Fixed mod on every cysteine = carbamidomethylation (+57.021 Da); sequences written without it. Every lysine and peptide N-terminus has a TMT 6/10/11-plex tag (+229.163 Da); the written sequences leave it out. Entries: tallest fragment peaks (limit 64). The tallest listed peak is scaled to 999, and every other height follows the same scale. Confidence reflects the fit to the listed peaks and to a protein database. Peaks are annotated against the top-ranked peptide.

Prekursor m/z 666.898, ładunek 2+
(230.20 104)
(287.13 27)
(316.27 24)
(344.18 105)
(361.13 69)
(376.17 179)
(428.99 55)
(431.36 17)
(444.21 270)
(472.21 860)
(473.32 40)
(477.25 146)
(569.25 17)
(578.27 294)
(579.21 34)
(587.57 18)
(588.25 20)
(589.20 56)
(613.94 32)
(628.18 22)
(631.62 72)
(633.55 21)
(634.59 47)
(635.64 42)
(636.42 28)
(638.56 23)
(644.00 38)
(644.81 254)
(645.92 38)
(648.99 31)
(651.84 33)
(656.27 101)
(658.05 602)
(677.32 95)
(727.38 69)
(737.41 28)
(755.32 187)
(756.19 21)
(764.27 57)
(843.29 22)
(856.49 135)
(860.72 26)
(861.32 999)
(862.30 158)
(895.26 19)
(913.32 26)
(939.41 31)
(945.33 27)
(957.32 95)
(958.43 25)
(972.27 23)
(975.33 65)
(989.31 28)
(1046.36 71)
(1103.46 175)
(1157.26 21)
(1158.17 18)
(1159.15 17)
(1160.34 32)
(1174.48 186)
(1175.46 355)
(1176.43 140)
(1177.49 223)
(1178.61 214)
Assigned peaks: 376.17 [y1 +K], 477.25 [y2 +T], 578.27 [y3 +T], 677.32 [y4 +V], 861.32 [y6 +PS], 287.13 [b1 +G], 344.18 [b2 +G], 472.21 [b3 +Q], 569.25 [b4 +P], 656.27 [b5 +S], 755.32 [b6 +V], 856.49 [b7 +T], 957.32 [b8 +T], 737.41 [b6-H2O], 939.41 [b8-H2O], 316.27 [a2], 444.21 [a3], 727.38 [a6], 658.05 [precursor-H2O^2], 473.32 [b3+i], 579.21 [y3+i], 756.19 [b6+i], 862.30 [y6+i], 958.43 [b8+i]
Assignment: GGQPSVTTK
Confidence: 99%
Runners-up: none close
Modifications: only the fixed ones
Molecular formula: C52[13C]8H103N13[15N]2O18
Calculated mass: 1331.7815 Da
Matched intensity: 62%
Bond coverage: 8 of 8
Source protein: 480-kDa ankyrinG (Ank3, W6PPR4)
Protein's organism: Mus musculus
Observed mass: 1331.781 Da
Order taken from the database: none

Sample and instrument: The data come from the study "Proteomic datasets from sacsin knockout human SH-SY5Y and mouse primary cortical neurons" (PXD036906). The sample originates from Mus musculus. The peptides result from digestion with trypsin. Frag. method: CID. Fragment masses are of low resolution, good to about 0.5 m/z.